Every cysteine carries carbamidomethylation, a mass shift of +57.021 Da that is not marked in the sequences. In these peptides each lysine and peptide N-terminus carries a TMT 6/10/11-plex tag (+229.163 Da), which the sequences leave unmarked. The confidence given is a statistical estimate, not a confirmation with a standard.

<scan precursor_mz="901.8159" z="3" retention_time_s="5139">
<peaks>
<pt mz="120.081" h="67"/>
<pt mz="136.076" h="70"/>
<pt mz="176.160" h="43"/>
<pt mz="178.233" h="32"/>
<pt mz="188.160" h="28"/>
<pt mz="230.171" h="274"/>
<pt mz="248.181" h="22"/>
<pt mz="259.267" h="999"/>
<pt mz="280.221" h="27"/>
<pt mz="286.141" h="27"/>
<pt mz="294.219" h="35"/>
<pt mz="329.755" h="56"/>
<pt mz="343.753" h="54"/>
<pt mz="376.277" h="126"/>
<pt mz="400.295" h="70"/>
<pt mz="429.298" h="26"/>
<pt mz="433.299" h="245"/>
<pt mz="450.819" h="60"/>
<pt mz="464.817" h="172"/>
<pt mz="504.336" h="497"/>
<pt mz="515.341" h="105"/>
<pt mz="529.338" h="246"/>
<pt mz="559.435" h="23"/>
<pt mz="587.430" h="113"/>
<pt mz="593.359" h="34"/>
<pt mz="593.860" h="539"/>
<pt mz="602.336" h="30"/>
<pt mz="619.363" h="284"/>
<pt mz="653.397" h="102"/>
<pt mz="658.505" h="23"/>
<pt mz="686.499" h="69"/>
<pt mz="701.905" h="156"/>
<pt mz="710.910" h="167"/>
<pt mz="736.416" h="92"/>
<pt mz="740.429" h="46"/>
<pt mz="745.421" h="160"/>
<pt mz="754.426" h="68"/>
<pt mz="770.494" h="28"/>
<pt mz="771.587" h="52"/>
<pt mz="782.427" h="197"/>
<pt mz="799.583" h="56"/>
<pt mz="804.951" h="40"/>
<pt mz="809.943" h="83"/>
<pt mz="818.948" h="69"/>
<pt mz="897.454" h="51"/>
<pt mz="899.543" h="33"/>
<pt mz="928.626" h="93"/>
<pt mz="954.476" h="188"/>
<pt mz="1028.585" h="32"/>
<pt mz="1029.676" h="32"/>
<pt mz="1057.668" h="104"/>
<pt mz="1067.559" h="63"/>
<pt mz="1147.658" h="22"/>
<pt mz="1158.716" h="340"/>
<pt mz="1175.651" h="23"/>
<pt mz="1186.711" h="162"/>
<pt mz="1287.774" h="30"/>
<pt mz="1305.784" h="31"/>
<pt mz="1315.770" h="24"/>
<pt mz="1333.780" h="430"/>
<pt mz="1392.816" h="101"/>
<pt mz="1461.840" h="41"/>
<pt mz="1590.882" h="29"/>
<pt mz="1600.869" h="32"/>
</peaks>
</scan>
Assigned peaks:
120.081: Imm-F
136.076: Imm-Y
230.171: tag ion
286.141: int(LGD)
294.219: b1++
343.753: b2++
376.277: y1
400.295: b3++
433.299: y2
464.817: b4++
504.336: y3
529.338: b5++
559.435: a1
587.430: b1
593.860: b6++
602.336: y4-NH3
619.363: y4
658.505: a2
686.499: b2
701.905: b8-H2O++
710.910: b8++
745.421: b9-H2O++
754.426: b9++
771.587: a3
782.427: y5
799.583: b3
809.943: b10-H2O++
818.948: b10++
897.454: y6
928.626: b4
954.476: y7
1029.676: a5
1057.668: b5
1067.559: y8
1158.716: a6
1186.711: b6
1305.784: a7
1315.770: b7-H2O
1333.780: b7
Assignment: KVLEEEFSSELGDYN(deam)AGK
Match confidence: high, 99%
Calculated mass: 2702.4259 Da | Intensity explained: 72% | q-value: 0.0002 | Protein's organism: Bacillus subtilis | Precursor neutral mass: 2702.426 Da | Stretches of unproven order: none

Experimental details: Biological source: Bacillus subtilis PY79. Recorded for this sample: strain: PY79; material: mature spores; extract: high pH reversed-phase peptide fraction; fraction: 3. The protease here was trypsin. Instrument = Orbitrap Fusion.